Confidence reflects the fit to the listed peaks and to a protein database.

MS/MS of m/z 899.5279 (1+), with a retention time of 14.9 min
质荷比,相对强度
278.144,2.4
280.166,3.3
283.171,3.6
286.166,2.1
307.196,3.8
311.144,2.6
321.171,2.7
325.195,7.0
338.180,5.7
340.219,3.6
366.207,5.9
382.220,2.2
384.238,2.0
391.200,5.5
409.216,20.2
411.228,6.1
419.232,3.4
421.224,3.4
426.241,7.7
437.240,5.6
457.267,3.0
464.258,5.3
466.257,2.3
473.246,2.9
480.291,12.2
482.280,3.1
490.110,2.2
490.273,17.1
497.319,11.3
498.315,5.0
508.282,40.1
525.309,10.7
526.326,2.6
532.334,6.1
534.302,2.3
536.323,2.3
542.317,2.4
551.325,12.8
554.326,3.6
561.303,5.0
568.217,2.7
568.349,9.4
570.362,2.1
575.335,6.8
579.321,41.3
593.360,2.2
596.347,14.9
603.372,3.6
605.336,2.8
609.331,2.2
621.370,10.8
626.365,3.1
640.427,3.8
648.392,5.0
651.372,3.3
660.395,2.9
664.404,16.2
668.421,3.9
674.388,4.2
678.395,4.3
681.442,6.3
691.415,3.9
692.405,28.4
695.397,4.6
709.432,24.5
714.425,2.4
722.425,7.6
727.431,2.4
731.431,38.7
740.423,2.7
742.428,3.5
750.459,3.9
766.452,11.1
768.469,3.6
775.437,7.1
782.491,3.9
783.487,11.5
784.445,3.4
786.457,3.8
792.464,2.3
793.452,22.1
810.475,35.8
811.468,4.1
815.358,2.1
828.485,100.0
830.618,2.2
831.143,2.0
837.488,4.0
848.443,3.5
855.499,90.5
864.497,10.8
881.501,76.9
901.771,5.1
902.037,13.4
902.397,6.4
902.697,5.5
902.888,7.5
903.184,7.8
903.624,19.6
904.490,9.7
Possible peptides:
- APRTVALTA (prob. 99%)
Elemental formula: C39H70N12O12
Calculated mass: 898.5236 Da
Backbone bonds with an ion: 8 of 8
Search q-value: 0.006
Observed mass: 898.521 Da
Peaks accounted for: {"325.195": "b3", "409.216": "b4-NH3", "426.241": "b4", "497.319": "a5", "498.315": "a5 isotope", "508.282": "b5-NH3", "525.309": "b5", "568.349": "a6", "575.335": "y6", "579.321": "b6-NH3", "596.347": "b6", "681.442": "a7", "691.415": "b7-H2O", "692.405": "b7-NH3", "709.432": "b7", "731.431": "y7", "782.491": "a8", "792.464": "b8-H2O", "793.452": "b8-NH3", "810.475": "b8", "811.468": "b8 isotope", "828.485": "y8"}

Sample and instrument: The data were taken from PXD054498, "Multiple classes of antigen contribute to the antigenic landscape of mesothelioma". The material is from Homo sapiens. Conditions of this sample: material: pleural effusion cells; clinical group: epithelioid malignant pleural mesothelioma; extract: HLA class I peptides (W6/32 immunoprecipitation). Protease: none. Analysis was carried out on Bruker Daltonics timsTOF series.